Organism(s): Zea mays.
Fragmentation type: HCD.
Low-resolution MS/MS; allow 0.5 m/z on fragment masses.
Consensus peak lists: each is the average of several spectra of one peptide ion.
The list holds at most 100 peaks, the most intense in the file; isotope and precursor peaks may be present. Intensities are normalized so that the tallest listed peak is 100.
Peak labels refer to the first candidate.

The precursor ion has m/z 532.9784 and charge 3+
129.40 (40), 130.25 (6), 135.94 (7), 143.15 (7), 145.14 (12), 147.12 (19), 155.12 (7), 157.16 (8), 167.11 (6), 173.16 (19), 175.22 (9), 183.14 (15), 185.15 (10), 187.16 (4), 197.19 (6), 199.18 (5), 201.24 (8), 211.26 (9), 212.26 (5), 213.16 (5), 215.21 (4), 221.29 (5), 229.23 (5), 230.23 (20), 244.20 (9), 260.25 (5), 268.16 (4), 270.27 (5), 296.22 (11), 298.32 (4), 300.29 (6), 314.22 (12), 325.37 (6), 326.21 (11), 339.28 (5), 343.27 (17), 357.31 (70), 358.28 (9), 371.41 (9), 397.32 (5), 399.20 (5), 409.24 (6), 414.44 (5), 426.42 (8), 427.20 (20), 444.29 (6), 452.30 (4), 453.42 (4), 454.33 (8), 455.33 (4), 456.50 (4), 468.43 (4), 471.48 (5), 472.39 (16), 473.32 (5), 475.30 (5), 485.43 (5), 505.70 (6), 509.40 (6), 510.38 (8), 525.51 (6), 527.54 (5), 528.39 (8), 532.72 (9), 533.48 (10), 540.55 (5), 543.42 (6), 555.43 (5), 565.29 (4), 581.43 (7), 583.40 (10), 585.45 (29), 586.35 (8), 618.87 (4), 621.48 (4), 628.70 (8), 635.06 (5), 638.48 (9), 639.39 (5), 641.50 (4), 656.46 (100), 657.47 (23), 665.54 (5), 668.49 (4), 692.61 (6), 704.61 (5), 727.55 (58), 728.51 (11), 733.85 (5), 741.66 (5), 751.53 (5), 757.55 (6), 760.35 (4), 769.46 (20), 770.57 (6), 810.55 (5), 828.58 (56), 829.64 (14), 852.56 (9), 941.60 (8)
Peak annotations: y1 at 147.12, y2 at 260.25, y3 at 357.31, y4 at 472.39, y5 at 585.45, y7 at 727.55, y8 at 828.58, b2 at 230.23, b3 at 343.27, b7 at 769.46, y3-H2O at 339.28, y4-H2O at 454.33, b3-NH3 at 326.21, b5-H2O at 509.40, b5-NH3 at 510.38, b7-H2O at 751.53, b8-H2O at 852.56, b6-H2O or y6-H2O at 638.48, y6 or b6 at 656.46, y3 iso1 at 358.28, y4 iso1 at 473.32, y5 iso1 at 586.35, y7 iso1 at 728.51, b7 iso1 at 770.57, y8 iso1 at 829.64
Potential peptides:
- TKIPSEITAALDPIK, probability 99%
Formula: C72H125N17O23
From protein: Methylenetetrahydrofolate reductase (NADH) 1 (Q9SE94)
Species: Zea mays
Stretches of unproven order: T1-K2, P4-I7